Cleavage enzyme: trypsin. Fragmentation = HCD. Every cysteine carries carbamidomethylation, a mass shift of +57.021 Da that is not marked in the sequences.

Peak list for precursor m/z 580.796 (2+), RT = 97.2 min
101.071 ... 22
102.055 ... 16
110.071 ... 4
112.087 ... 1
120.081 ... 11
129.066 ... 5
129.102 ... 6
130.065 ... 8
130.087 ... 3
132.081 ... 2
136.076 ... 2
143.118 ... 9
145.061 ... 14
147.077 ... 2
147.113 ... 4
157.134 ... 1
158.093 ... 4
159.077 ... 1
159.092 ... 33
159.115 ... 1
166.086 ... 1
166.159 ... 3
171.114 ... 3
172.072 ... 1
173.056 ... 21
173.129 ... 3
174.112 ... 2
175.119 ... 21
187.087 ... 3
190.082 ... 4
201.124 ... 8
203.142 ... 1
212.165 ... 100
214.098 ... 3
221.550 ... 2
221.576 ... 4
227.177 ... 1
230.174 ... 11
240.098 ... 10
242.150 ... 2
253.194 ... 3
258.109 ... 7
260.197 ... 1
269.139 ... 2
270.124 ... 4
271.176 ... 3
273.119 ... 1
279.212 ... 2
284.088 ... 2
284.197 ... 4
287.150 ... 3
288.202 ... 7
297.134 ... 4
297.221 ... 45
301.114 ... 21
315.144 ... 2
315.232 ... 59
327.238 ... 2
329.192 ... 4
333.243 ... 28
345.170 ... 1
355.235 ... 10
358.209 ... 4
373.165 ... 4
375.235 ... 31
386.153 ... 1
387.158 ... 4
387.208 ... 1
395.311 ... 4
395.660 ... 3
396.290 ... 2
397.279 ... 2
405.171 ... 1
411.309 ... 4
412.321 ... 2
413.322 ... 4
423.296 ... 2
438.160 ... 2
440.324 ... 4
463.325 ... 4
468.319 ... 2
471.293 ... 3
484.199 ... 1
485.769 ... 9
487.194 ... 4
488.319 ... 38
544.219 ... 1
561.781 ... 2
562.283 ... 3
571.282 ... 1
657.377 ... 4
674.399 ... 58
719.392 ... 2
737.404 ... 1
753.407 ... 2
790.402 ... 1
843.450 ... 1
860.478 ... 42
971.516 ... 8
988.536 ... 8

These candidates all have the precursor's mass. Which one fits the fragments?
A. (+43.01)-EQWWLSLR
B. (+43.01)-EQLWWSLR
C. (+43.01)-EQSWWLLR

A = (+43.01)-EQWWLSLR. Matched ions (b and y): 10 for A, 7 for B and 6 for C.

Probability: 99%
Peak identities:
mz,ion
101.071,Imm-Q
102.055,Imm-E
112.087,Imm-R-NH3
145.061,a1
158.093,y1-NH3
159.092,Imm-W
173.056,b1
173.129,int LS-CO
175.119,y1
201.124,int LS
271.176,y2-NH3
273.119,a2
284.088,b2-NH3
287.150,int QW-CO
288.202,y2
301.114,b2
315.144,int QW
329.192,y5-NH3 2+
345.170,int WW-CO
358.209,y3-NH3
373.165,int WW
375.235,y3
471.293,y4-NH3
485.769,y7-H2O 2+
487.194,b3
488.319,y4
657.377,y5-NH3
674.399,y5
843.450,y6-NH3
860.478,y6
971.516,y7-NH3
988.536,y7